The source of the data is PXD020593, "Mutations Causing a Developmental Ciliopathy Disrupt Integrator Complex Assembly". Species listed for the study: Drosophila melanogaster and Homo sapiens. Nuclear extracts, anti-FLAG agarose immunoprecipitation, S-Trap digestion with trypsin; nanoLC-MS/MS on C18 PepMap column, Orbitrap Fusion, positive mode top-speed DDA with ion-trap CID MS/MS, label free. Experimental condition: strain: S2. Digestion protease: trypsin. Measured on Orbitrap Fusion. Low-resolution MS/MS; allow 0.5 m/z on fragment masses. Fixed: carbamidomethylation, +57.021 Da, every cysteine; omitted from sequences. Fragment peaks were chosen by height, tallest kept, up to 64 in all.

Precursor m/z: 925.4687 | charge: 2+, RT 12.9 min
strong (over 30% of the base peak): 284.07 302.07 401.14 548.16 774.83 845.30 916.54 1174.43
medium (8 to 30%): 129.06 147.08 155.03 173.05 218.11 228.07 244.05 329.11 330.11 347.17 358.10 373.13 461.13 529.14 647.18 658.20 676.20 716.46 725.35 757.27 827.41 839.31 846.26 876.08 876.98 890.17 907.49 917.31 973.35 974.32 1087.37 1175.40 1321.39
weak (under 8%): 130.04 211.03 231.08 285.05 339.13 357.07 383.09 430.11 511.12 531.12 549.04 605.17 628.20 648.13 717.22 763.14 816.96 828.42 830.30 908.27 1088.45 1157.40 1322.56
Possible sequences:
#1 ATEVQFSNKPTVSNEAK, probability 0.99
Modifications: none | Formula: C79H128N22O29 | Matched intensity: 80% | Bonds covered: 15 of 16 | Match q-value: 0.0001 | Measured neutral mass: 1848.923 Da
Peak identities:
129.06  y1-H2O
147.08  y1
155.03  b2-H2O
173.05  b2
218.11  y2
284.07  b3-H2O
302.07  b3
329.11  y3-H2O
330.11  y3-NH3
347.17  y3
373.13  a4
383.09  b4-H2O
401.14  b4
461.13  y4
511.12  b5-H2O
529.14  b5
531.12  y5-NH3
548.16  y5
549.04  y5 isotope
647.18  y6
658.20  b6-H2O
676.20  b6
716.46  y13-H2O^2
725.35  y13^2
763.14  b7
774.83  y14^2
816.96  b15^2
830.30  y15-H2O^2
839.31  y15^2
845.30  y8
846.26  y8 isotope
890.17  y16^2
916.54  precursor-H2O^2
973.35  y9
974.32  y9 isotope
1087.37  y10
1088.45  y10 isotope
1157.40  y11-NH3
1174.43  y11
1175.40  y11 isotope